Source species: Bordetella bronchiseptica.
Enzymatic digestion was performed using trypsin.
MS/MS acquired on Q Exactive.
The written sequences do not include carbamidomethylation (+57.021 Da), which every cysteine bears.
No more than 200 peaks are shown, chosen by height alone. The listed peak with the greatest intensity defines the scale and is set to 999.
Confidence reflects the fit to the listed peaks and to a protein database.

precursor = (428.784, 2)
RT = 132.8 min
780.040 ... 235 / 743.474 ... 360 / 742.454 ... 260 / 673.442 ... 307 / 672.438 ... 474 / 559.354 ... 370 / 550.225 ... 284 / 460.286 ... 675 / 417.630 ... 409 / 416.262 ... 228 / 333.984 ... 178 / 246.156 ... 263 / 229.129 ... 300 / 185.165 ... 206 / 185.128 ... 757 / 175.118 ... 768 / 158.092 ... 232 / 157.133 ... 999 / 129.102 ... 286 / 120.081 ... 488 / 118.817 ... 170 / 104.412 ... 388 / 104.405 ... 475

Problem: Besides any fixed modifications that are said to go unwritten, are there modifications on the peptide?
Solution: None.

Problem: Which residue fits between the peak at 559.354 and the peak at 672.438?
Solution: The two peaks differ by 113.084; this matches leucine or isoleucine (L/I), residue mass 113.084.

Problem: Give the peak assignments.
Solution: y1 175.118; y2 246.156; y4 460.286; y5 559.354; y6 672.438; y7 743.474; b2 185.128; y1-NH3 158.092; y2-NH3 229.129; a2 157.133; y6 M+1 673.442

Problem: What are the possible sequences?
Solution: IALVTLAR (99%)

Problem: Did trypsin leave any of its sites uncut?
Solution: No site was missed.

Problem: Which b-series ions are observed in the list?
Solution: b2.